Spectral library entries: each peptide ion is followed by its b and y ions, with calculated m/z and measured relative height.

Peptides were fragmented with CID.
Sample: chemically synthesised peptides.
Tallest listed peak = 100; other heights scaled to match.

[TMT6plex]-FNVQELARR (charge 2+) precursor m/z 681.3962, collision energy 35
'1187.673': 100 b8
'1031.572': 17 b7
'985.554': 4 y8
'960.535': 12 b6
'871.511': 4 y7
'847.451': 41 b5
'772.442': 4 y6
'718.409': 12 b4
'644.384': 5 y5
'594.340': 50 b8²⁺
'590.350': 11 b3
'515.341': 17 y4
'493.281': 4 y8²⁺
'491.282': 12 b2
'436.259': 1 y7²⁺
'402.257': 2 y3
'377.239': 11 b1
'331.220': 1 y2

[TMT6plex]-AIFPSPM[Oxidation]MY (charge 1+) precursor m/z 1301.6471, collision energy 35
'1120.573': 36 b8
'1001.447': 9 y8
'989.533': 12 b7
'888.363': 37 y7
'842.497': 1 b6
'745.445': 66 b5
'741.295': 34 y6
'658.413': 6 b4
'644.242': 2 y5
'561.360': 100 b3
'557.210': 21 y4
'414.291': 23 b2

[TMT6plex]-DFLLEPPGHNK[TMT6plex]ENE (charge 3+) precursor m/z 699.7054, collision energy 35
'1250.633': 2 y9
'1153.580': 6 y8
'1098.603': 2 b8
'1056.527': 5 y7
'999.506': 2 y6
'944.529': 2 b6
'876.960': 4 y13²⁺
'862.447': 14 y5
'853.985': 1 b11²⁺
'847.476': 100 b5
'803.425': 1 y12²⁺
'748.404': 5 y4
'718.434': 17 b4
'690.341': 1 y10²⁺
'675.356': 5 b10²⁺
'625.820': 100 y9²⁺
'618.335': 14 b9²⁺
'605.350': 15 b3
'577.294': 16 y8²⁺
'528.767': 2 y7²⁺
'500.256': 6 y6²⁺
'492.266': 5 b2
'345.197': 4 b1

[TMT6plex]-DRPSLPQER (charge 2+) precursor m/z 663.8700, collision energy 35
'1152.621': 30 b8
'1023.578': 3 b7
'982.543': 10 y8
'826.442': 40 y7
'798.467': 6 b5
'729.389': 2 y6
'685.383': 1 b4
'642.357': 9 y5
'576.814': 16 b8²⁺
'529.273': 10 y4
'512.293': 5 b7²⁺
'501.298': 18 b2
'491.775': 100 y8²⁺
'345.197': 17 b1

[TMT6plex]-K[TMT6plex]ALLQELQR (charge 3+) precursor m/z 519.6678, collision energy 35
'1254.819': 1 b7
'970.568': 7 y8
'899.531': 6 y7
'884.633': 4 b4
'786.447': 21 y6
'771.549': 3 b3
'691.942': 33 b8²⁺
'673.363': 17 y5
'658.465': 2 b2
'627.913': 40 b7²⁺
'587.428': 3 b1
'571.371': 100 b6²⁺
'545.304': 9 y4
'506.850': 30 b5²⁺
'442.820': 33 b4²⁺
'416.262': 32 y3
'386.278': 61 b3²⁺
'329.736': 27 b2²⁺
'303.178': 3 y2
'294.218': 16 b1²⁺
'175.119': 12 y1

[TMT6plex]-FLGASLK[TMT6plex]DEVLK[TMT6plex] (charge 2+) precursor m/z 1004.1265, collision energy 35
'1631.977': 37 b11
'1631.014': 16 y11
'1518.893': 36 b10
'1517.930': 30 y10
'1460.909': 8 y9
'1419.825': 23 b9
'1389.872': 20 y8
'1302.840': 11 y7
'1290.782': 100 b8
'1189.756': 19 y6
'1175.755': 19 b7
'832.498': 19 y5
'818.497': 7 b6
'816.011': 43 y11²⁺
'759.469': 29 y10²⁺
'730.958': 8 y9²⁺
'717.471': 81 y4
'710.416': 19 b9²⁺
'705.413': 11 b5
'695.440': 6 y8²⁺
'651.924': 4 y7²⁺
'645.895': 25 b8²⁺
'618.381': 16 b4
'595.381': 5 y6²⁺
'588.428': 19 y3
'547.344': 14 b3
'490.323': 19 b2
'489.360': 21 y2
'377.239': 14 b1
'376.276': 26 y1

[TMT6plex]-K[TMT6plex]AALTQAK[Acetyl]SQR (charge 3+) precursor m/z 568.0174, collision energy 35
'1142.730': 4 b7
'1115.617': 11 y10
'1071.693': 3 b6
'1044.580': 9 y9
'973.543': 18 y8
'943.634': 5 b5
'860.458': 39 y7
'842.586': 10 b4
'764.467': 29 b10²⁺
'759.411': 26 y6
'729.502': 10 b3
'700.437': 25 b9²⁺
'658.465': 18 b2
'656.921': 56 b8²⁺
'631.352': 36 y5
'587.428': 5 b1
'571.869': 24 b7²⁺
'560.315': 13 y4
'558.312': 7 y10²⁺
'536.350': 76 b6²⁺
'522.793': 14 y9²⁺
'487.275': 1 y8²⁺
'472.321': 48 b5²⁺
'430.733': 5 y7²⁺
'421.797': 70 b4²⁺
'390.210': 14 y3
'365.255': 100 b3²⁺
'329.736': 29 b2²⁺
'316.180': 25 y5²⁺
'303.178': 4 y2
'294.218': 15 b1²⁺
'280.661': 18 y4²⁺
'175.119': 6 y1

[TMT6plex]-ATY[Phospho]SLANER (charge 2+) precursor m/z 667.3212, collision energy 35
'1159.523': 80 b8
'1033.435': 63 y8
'1030.481': 54 b7
'932.387': 19 y7
'916.438': 100 b6
'845.401': 72 b5
'732.317': 27 b4
'689.358': 17 y6
'645.285': 45 b3
'602.326': 14 y5
'517.221': 4 y8²⁺
'489.242': 47 y4
'418.204': 49 y3
'402.255': 17 b2
'345.182': 2 y6²⁺
'304.162': 23 y2
'301.207': 38 b1